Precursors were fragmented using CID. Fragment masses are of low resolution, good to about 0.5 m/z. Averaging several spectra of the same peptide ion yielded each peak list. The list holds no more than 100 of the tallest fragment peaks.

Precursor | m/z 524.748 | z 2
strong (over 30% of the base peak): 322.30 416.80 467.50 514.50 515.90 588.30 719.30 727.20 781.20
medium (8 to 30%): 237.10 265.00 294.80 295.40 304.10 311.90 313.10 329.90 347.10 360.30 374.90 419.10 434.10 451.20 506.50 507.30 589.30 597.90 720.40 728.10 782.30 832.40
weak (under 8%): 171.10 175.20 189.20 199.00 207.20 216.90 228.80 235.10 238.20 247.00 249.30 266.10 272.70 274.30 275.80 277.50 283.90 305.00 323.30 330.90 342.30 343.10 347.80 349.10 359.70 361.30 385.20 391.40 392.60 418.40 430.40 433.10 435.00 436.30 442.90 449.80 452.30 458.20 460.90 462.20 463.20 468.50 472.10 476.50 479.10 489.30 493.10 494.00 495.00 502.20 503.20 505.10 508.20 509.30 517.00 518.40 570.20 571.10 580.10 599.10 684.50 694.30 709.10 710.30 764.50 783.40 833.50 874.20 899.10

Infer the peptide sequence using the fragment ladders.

With a charge of 2+, the precursor at m/z 524.748 amounts to 1047.481 Da as a neutral molecule.

y ions, from the C-terminus, starting at water plus a proton (19.018):
y1 175.20: +156.18 = R
y2 322.30: +147.10 = F
y3 451.20: +128.90 = E
y4 588.30: +137.10 = H
y5 719.30: +131.00 = M
y6 832.40: +113.10 = L/I
From the final y ion to the full peptide (MH+): 216.09 = possibly C + L/I, or D + T, or E + S (order not shown)

b ladder, read from the N-terminal end, beginning with a proton (1.007):
b(n) 329.90: +328.89 = an unread stretch
b(n) 727.20: +397.30 = an unread stretch
Between the last b ion and the whole peptide (MH+ - H2O): 303.28 = possibly F + R, or M(+15.99) + R (order not shown)

These singly charged ions give only part of the sequence: {216.09}LMHEFR. L = Leu or Ile.

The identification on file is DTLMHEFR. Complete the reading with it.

- DT: calculated 216.075, observed 216.09
Whole peptide: calculated 1047.481 Da, measured 1047.481.

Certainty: almost certain
Peak annotations: y1+ +R = 175.20, y2+ +F = 322.30, y3+ +E = 451.20, y4+ +H = 588.30, y4++ = 294.80, y5+ +M = 719.30, y5++ = 360.30, y6+ +L = 832.40, y6++ = 416.80, y7++ +T = 467.50, b3+ +DTL = 329.90, b6+ +MHE = 727.20, y2-H2O+ = 304.10, y3-NH3+ = 434.10, b2-H2O+ = 199.00, a2+ = 189.20, p-H2O++ = 515.90, y3-NH3+ iso1 = 435.00, y3+ iso1 = 452.30, y4+ iso1 = 589.30, y5+ iso1 = 720.40, b6+ iso1 = 728.10, y6+ iso1 = 833.50